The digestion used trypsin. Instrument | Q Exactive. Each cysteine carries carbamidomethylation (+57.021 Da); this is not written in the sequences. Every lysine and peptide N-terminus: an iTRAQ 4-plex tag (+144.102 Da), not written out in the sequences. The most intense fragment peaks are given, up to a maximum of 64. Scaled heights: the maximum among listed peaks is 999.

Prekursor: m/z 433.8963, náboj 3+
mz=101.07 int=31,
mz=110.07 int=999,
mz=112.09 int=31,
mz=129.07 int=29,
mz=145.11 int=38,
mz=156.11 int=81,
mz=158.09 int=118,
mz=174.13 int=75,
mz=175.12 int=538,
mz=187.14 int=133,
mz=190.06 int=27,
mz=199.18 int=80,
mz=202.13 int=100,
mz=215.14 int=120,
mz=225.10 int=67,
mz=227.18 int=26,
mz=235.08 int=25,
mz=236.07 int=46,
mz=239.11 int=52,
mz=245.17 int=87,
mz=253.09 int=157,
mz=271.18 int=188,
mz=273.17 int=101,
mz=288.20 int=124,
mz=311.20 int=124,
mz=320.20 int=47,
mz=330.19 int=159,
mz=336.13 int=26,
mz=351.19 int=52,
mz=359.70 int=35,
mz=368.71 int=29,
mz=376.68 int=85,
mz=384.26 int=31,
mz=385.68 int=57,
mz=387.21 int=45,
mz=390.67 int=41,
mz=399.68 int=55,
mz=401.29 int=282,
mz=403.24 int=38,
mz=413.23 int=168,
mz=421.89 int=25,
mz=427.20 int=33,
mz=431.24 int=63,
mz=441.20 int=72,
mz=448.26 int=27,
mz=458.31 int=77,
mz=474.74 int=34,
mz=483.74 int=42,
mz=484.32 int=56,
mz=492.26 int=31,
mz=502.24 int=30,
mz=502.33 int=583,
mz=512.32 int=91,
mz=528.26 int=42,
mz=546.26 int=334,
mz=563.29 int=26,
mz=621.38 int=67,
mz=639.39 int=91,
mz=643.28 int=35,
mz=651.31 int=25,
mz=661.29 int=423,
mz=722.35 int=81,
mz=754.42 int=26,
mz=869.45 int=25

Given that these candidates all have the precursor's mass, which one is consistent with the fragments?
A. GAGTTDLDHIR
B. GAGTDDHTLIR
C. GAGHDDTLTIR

Select B (GAGTDDHTLIR).

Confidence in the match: 99%
Assigned peaks:
175.12,y1
288.20,y2
401.29,y3
502.33,y4
639.39,y5
320.20,y5++
754.42,y6
869.45,y7
202.13,b1
273.17,b2
330.19,b3
431.24,b4
546.26,b5
661.29,b6
399.68,b7++
158.09,y1-NH3
271.18,y2-NH3
384.26,y3-NH3
484.32,y4-H2O
621.38,y5-H2O
311.20,y5-H2O++
368.71,y6-H2O++
413.23,b4-H2O
528.26,b5-H2O
643.28,b6-H2O
390.67,b7-H2O++
441.20,b8-H2O++
174.13,a1
245.17,a2
403.24,a4
101.07,AG-CO internal
129.07,AG internal
187.14,TL-CO internal
199.18,LI-CO internal
215.14,TL internal
225.10,DH-CO internal
227.18,LI internal
239.11,HT internal
253.09,DH internal
110.07,imm H
112.09,imm R-NH3
145.11,cleaved tag